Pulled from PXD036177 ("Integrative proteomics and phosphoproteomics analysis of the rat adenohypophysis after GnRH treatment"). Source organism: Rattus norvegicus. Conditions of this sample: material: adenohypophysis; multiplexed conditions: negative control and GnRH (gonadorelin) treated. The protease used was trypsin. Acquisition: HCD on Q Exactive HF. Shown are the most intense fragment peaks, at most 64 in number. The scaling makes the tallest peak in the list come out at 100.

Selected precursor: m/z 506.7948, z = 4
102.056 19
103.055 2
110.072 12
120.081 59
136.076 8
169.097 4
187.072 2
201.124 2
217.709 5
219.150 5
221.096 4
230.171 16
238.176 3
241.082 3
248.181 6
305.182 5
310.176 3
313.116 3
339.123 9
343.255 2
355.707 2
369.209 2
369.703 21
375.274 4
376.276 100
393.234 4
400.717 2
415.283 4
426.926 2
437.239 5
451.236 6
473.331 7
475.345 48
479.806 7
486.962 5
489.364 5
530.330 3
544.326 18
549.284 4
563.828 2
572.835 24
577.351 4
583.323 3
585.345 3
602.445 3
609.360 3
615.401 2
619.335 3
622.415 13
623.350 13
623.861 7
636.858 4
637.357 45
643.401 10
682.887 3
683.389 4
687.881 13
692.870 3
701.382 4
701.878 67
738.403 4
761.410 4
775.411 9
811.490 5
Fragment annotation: E immonium 102.056; F immonium 120.081; internal-EG 187.072; tag ion 230.171; y2++ 238.176; y1+ 376.276; b3++ 415.283; y2+ 475.345; b4++ 479.806; b5++ 544.326; b6-H2O++ 563.828; b6++ 572.835; y3+ 622.415; b7++ 637.357; b8-H2O++ 692.870; b8++ 701.878; b9++ 775.411
Sequence: [TMT6plex]-K[TMT6plex]LEEEGEEFVK[TMT6plex]
ID confidence: 99%
Other contenders: none in contention
PTMs: a TMT 6/10/11-plex tag on the N-terminus, a TMT 6/10/11-plex tag on K1 and a TMT 6/10/11-plex tag on K11; Elemental formula: C83[13C]12H153N16[15N]3O28; Theoretical neutral mass: 2023.1446 Da; Precursor mass error: +2.7 ppm; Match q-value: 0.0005; Residues the ladder does not order: K1-E3